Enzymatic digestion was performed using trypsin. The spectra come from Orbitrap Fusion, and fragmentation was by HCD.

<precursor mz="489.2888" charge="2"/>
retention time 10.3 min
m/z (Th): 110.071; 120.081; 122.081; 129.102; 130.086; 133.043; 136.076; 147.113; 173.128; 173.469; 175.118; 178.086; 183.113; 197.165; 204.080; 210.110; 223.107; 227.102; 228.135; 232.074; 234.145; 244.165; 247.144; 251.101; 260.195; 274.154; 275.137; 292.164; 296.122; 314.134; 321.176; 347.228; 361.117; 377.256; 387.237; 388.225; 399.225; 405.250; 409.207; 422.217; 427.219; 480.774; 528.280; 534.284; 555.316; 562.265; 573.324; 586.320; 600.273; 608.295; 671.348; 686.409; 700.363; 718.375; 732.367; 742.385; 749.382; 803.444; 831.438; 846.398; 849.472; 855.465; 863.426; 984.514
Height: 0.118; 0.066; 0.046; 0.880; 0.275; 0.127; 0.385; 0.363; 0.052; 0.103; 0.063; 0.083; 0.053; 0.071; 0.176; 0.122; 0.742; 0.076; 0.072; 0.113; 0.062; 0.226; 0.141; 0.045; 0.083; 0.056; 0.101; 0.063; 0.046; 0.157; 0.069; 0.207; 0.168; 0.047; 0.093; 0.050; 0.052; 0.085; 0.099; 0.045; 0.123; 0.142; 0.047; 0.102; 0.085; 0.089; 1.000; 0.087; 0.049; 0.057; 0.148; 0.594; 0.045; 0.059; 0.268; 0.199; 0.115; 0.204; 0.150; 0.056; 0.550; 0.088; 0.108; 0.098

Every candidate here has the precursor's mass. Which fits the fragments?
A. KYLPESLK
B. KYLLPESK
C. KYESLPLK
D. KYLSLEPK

A, i.e. KYLPESLK. Totals of matched b and y ions: 9 for A, 7 for B, 6 for C and 7 for D.

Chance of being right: 0.99
Ion assignments: 129.102 y1-H2O, 130.086 y1-NH3, 136.076 imm(Y), 147.113 y1, 227.102 internal PE, 260.195 y2, 274.154 b2-H2O, 275.137 b2-NH3, 292.164 b2, 296.122 internal PES-H2O, 314.134 internal PES, 347.228 y3, 377.256 a3, 387.237 b3-H2O, 388.225 b3-NH3, 405.250 b3, 427.219 internal LPES, 480.774 parent-NH3^2, 555.316 y5-H2O, 573.324 y5, 686.409 y6, 700.363 b6-H2O, 718.375 b6, 849.472 y7